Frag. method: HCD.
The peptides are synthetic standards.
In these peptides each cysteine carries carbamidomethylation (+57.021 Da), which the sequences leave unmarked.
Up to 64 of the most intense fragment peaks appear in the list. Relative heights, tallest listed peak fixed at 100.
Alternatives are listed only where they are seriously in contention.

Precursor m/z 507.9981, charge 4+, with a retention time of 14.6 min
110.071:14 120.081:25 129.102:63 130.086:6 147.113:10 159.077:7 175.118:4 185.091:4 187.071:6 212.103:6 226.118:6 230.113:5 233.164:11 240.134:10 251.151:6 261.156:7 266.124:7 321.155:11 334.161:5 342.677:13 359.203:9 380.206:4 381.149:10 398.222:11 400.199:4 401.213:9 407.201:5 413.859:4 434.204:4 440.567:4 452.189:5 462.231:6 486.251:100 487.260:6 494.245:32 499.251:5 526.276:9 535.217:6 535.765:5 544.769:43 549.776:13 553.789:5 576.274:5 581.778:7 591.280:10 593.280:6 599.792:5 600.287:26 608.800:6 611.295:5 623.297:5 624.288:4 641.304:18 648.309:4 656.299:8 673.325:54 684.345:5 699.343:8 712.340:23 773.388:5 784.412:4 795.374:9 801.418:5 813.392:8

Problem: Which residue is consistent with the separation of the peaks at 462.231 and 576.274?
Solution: Between the peaks lies a gap of 114.043, matching asparagine (N), for which the residue mass is 114.043.

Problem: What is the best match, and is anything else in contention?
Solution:
1. FLHQDATQTGEKPNNSNK (0.99)

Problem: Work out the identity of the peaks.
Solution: y1-H2O = 129.10, y6 = 673.33, y10(2+) = 544.77, y9(2+) = 494.25, y11-NH3(2+) = 600.29, imm. F = 120.08, b6 = 712.34, b5 = 641.30, imm. H = 110.07, a2 = 233.16, b5(2+) = 321.16, b3 = 398.22, internal-HQD = 381.15, y1 = 147.11, b7-H2O = 795.37, b4 = 526.28, y7(2+) = 401.21, y6-NH3 = 656.30, b7 = 813.39, b2 = 261.16, internal-TG = 159.08, internal-HQ = 266.12, internal-DA = 187.07, y11(2+) = 608.80, y4 = 462.23, internal-PN = 212.10, y1-NH3 = 130.09, internal-LH = 251.15, y10-H2O(2+) = 535.77, y7 = 801.42, a6 = 684.35, b7(2+) = 407.20, y11-H2O(2+) = 599.79, internal-HQDA = 452.19, y5 = 576.27, b5-H2O = 623.30, internal-TQ = 230.11, b3-H2O = 380.21

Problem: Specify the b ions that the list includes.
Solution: b2, b3, b4, b5, b6 and b7.